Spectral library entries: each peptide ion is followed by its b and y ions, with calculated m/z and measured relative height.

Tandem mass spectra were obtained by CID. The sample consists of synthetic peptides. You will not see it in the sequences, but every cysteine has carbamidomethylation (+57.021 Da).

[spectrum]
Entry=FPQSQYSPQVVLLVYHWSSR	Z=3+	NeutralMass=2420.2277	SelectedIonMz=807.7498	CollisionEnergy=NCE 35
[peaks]
245.1284, 1.2 = b2;
262.1510, 1.7 = y2;
268.1348, 0.4 = y4^2+;
336.6642, 3.3 = y5^2+;
349.1830, 7.1 = y3;
373.1870, 4.6 = b3;
418.1959, 6.8 = y6^2+;
460.2191, 5.0 = b4;
467.7301, 6.9 = y7^2+;
524.2722, 10.7 = y8^2+;
535.2623, 31.7 = y4;
580.8142, 9.8 = y9^2+;
588.2776, 13.3 = b5;
630.3484, 11.5 = y10^2+;
672.3212, 46.9 = y5;
679.8826, 6.6 = y11^2+;
743.9119, 3.6 = y12^2+;
751.3409, 19.7 = b6;
792.4383, 46.0 = y13^2+;
835.3846, 100.0 = y6;
838.3730, 11.0 = b7;
934.4530, 53.3 = y7;
935.4258, 28.9 = b8;
981.5153, 23.3 = y16^2+;
1037.0333, 7.2 = b17^2+;
1047.5370, 42.8 = y8;
1063.4844, 18.1 = b9;
1080.5493, 17.0 = b18^2+;
1124.0653, 1.3 = b19^2+;
1137.5869, 1.6 = y19^2+;
1160.6211, 25.8 = y9;
1162.5527, 20.9 = b10;
1259.6896, 12.0 = y10;
1261.6212, 12.7 = b11;
1358.7579, 2.9 = y11;
1374.7052, 5.5 = b12;
1486.8165, 1.3 = y12;
1487.7893, 2.4 = b13;
1583.8693, 1.6 = y13;
1586.8577, 1.9 = b14;
1670.9012, 0.3 = y14;
1749.9210, 1.3 = b15;
1833.9646, 0.2 = y15

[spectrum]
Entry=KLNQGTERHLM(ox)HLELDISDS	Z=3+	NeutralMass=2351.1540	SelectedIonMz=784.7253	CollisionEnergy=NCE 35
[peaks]
221.0768, 0.3 = y2;
242.1863, 0.3 = b2;
271.1583, 0.1 = b5^2+;
308.1089, 2.7 = y3;
356.2292, 0.2 = b3;
386.2034, 0.2 = b7^2+;
421.1929, 2.7 = y4;
464.2540, 1.0 = b8^2+;
484.2878, 0.2 = b4;
532.7834, 2.0 = b9^2+;
536.2198, 1.5 = y5;
541.3093, 0.4 = b5;
588.2661, 0.4 = y10^2+;
589.3254, 4.6 = b10^2+;
642.3569, 0.6 = b6;
644.8081, 100.0 = y11^2+;
649.3039, 2.8 = y6;
662.8431, 6.3 = b11^2+;
713.3376, 0.8 = y12^2+;
731.3726, 12.4 = b12^2+;
771.3995, 3.0 = b7;
778.3465, 0.2 = y7;
787.9146, 1.9 = b13^2+;
791.3881, 0.6 = y13^2+;
852.4359, 21.8 = b14^2+;
855.9094, 0.6 = y14^2+;
891.4305, 2.2 = y8;
906.4332, 0.8 = y15^2+;
908.9780, 25.6 = b15^2+;
927.5007, 0.5 = b8;
934.9440, 11.3 = y16^2+;
966.4915, 74.9 = b16^2+;
998.9733, 0.5 = y17^2+;
1023.0334, 68.2 = b17^2+;
1028.4895, 3.2 = y9;
1055.9948, 2.9 = y18^2+;
1064.5596, 0.4 = b9;
1066.5494, 23.3 = b18^2+;
1112.5367, 11.1 = y19^2+;
1124.0630, 8.4 = b19^2+;
1175.5249, 1.2 = y10;
1177.6437, 0.8 = b10;
1288.6089, 0.4 = y11;
1324.6791, 0.3 = b11;
1425.6678, 0.1 = y12;
1461.7379, 0.1 = b12;
1581.7689, 0.1 = y13

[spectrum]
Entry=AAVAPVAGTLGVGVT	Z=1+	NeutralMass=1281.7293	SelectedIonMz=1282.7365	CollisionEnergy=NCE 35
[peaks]
375.2238, 0.1 = y4;
410.2398, 1.4 = b5;
432.2453, 0.3 = y5;
509.3082, 2.9 = b6;
545.3293, 0.7 = y6;
580.3453, 3.2 = b7;
637.3668, 9.2 = b8;
646.3770, 1.5 = y7;
703.3985, 4.2 = y8;
738.4145, 9.9 = b9;
774.4356, 8.2 = y9;
851.4985, 30.7 = b10;
873.5040, 0.4 = y10;
908.5200, 26.9 = b11;
970.5568, 42.9 = y11;
1007.5884, 87.4 = b12;
1041.5939, 19.0 = y12;
1064.6099, 33.2 = b13;
1140.6624, 1.7 = y13;
1163.6783, 100.0 = b14;
1211.6995, 0.1 = y14

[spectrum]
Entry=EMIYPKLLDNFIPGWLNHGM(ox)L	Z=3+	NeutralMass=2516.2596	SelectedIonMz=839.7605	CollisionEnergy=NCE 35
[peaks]
237.1125, 0.1 = y4^2+;
261.0904, 1.5 = b2;
279.1373, 0.8 = y2;
294.1339, 0.2 = y5^2+;
336.1588, 0.3 = y3;
374.1744, 3.4 = b3;
381.6964, 0.5 = b6^2+;
438.2384, 0.7 = b7^2+;
472.2263, 0.4 = y8^2+;
473.2177, 2.0 = y4;
520.7527, 35.3 = y9^2+;
537.2377, 6.1 = b4;
552.2939, 1.0 = b9^2+;
577.2948, 6.1 = y10^2+;
587.2606, 5.2 = y5;
609.3154, 2.4 = b10^2+;
634.2905, 1.3 = b5;
650.8290, 1.7 = y11^2+;
682.8496, 21.8 = b11^2+;
700.3447, 7.9 = y6;
707.8505, 1.4 = y12^2+;
739.3916, 38.2 = b12^2+;
762.3855, 2.6 = b6;
765.3639, 4.5 = y13^2+;
787.9180, 3.4 = b13^2+;
816.4287, 2.8 = b14^2+;
821.9059, 8.7 = y14^2+;
875.4695, 1.9 = b7;
878.4480, 1.0 = y15^2+;
886.4240, 2.9 = y7;
909.4684, 8.4 = b15^2+;
942.4955, 7.1 = y16^2+;
943.4454, 6.1 = y8;
966.0104, 1.2 = b16^2+;
988.5536, 2.3 = b8;
991.0219, 4.2 = y17^2+;
1023.0319, 2.5 = b17^2+;
1040.4982, 100.0 = y9;
1072.5535, 9.3 = y18^2+;
1103.5806, 3.0 = b9;
1120.0720, 2.2 = b19^2+;
1129.0956, 4.3 = y19^2+;
1153.5823, 3.9 = y10;
1194.6158, 2.3 = y20^2+;
1217.6234, 2.3 = b10;
1300.6506, 0.3 = y11;
1364.6919, 8.5 = b11;
1414.6936, 0.2 = y12;
1477.7760, 12.2 = b12;
1631.8502, 0.1 = b14;
1883.9836, 0.1 = y16

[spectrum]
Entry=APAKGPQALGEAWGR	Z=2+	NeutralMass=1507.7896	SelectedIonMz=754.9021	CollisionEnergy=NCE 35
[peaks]
232.1404, 1.0 = y2;
240.1343, 4.2 = b3;
361.2032, 0.8 = b8^2+;
368.2292, 12.9 = b4;
394.7061, 1.4 = y7^2+;
418.2197, 4.4 = y3;
425.2507, 11.2 = b5;
430.2247, 2.0 = y8^2+;
446.2560, 1.9 = b10^2+;
489.2568, 15.1 = y4;
494.2540, 3.0 = y9^2+;
522.3035, 1.6 = b6;
542.7803, 5.9 = y10^2+;
546.2958, 5.6 = b12^2+;
571.2911, 4.4 = y11^2+;
618.2994, 11.7 = y5;
635.3386, 62.8 = y12^2+;
639.3355, 5.7 = b13^2+;
650.3621, 8.6 = b7;
670.8571, 30.9 = y13^2+;
675.3209, 23.3 = y6;
719.3835, 49.5 = y14^2+;
721.3992, 9.2 = b8;
788.4050, 14.1 = y7;
834.4832, 12.0 = b9;
859.4421, 21.7 = y8;
891.5047, 8.6 = b10;
987.5007, 6.7 = y9;
1020.5472, 13.2 = b11;
1084.5535, 34.8 = y10;
1091.5844, 5.5 = b12;
1141.5748, 100.0 = y11;
1269.6698, 6.7 = y12;
1277.6637, 3.7 = b13;
1334.6852, 3.3 = b14;
1340.7069, 4.2 = y13

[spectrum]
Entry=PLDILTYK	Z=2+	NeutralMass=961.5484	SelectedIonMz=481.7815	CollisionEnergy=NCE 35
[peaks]
147.1128, 1.2 = y1;
211.1441, 16.7 = b2;
310.1761, 5.0 = y2;
319.1996, 0.1 = y5^2+;
326.1711, 14.6 = b3;
376.7131, 0.1 = y6^2+;
411.2238, 13.0 = y3;
433.2551, 0.2 = y7^2+;
439.2551, 5.4 = b4;
524.3079, 11.3 = y4;
552.3392, 3.2 = b5;
637.3920, 12.8 = y5;
653.3868, 2.2 = b6;
752.4189, 100.0 = y6;
816.4502, 0.9 = b7;
865.5029, 25.4 = y7

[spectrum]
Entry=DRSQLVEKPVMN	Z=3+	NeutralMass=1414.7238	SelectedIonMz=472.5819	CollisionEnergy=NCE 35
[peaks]
133.0608, 0.3 = y1;
136.5713, 0.5 = b2^2+;
244.1166, 6.7 = b4^2+;
264.1013, 3.4 = y2;
272.1353, 1.8 = b2;
294.6623, 0.9 = y5^2+;
300.6586, 9.0 = b5^2+;
350.1928, 44.5 = b6^2+;
359.1674, 3.5 = b3;
359.1836, 3.5 = y6^2+;
363.1697, 0.6 = y3;
408.7178, 12.5 = y7^2+;
414.7141, 22.6 = b7^2+;
460.2224, 17.2 = y4;
465.2599, 10.8 = y8^2+;
487.2259, 6.5 = b4;
527.2880, 0.7 = b9^2+;
529.2892, 5.2 = y9^2+;
572.8052, 2.7 = y10^2+;
576.8222, 14.5 = b10^2+;
588.3174, 15.7 = y5;
600.3100, 24.6 = b5;
642.3425, 100.0 = b11^2+;
650.8557, 2.8 = y11^2+;
699.3784, 9.1 = b6;
717.3600, 38.1 = y6;
816.4284, 4.1 = y7;
828.4210, 6.4 = b7;
929.5125, 0.4 = y8